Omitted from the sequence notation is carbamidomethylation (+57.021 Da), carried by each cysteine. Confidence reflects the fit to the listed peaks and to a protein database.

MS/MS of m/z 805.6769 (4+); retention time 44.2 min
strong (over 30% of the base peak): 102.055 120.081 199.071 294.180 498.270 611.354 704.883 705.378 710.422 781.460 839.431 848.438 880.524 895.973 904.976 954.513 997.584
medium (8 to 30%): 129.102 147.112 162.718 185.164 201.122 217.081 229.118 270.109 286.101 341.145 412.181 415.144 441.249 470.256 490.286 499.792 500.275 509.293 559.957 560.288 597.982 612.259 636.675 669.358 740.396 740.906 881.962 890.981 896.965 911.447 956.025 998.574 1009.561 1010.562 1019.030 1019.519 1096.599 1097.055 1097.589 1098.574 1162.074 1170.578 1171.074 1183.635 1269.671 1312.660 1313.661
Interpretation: KRTGPAATTLPDGAAAESLVESSEVAVIGFFK - 0.99
Elemental formula: C143H231N37O47; Protein match: Protein disulfide-isomerase (P4HB, P07237); Protein positions: 131-162; Protein's organism: Homo sapiens
Peak labels: [(498.270, "y4"), (904.976, "b19++"), (848.438, "b18++"), (839.431, "b18-H2O++"), (781.460, "y7"), (611.354, "b6"), (880.524, "y8"), (710.422, "y6"), (954.513, "b20++"), (294.180, "y2"), (895.973, "b19-H2O++"), (704.883, "b15++"), (997.584, "b10"), (102.055, "imm E"), (199.071, "ES-H2O internal"), (120.081, "imm F"), (1019.030, "b21++"), (1183.635, "y11"), (740.396, "b16++"), (441.249, "y3"), (147.112, "y1"), (669.358, "b14++"), (129.102, "y1-H2O"), (1171.074, "b24++ iso1"), (1096.599, "y10"), (1313.661, "y12 iso1"), (1010.562, "y9 iso1"), (229.118, "VE internal"), (1312.660, "y12"), (1009.561, "y9"), (217.081, "ES internal"), (341.145, "PDGA internal"), (1097.055, "b23-H2O++"), (1170.578, "b24++"), (1162.074, "b24-NH3++"), (636.675, "b20+++"), (270.109, "PDG internal"), (490.286, "b10-H2O++"), (201.122, "SL internal"), (1269.671, "y25++"), (470.256, "b15+++"), (412.181, "PDGAA internal")]

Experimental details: In terms of species, the sample is from Homo sapiens. Experimental condition: treatment: untreated. Digestion enzyme: trypsin. Instrument: Orbitrap Exploris 240 (fragmentation by HCD).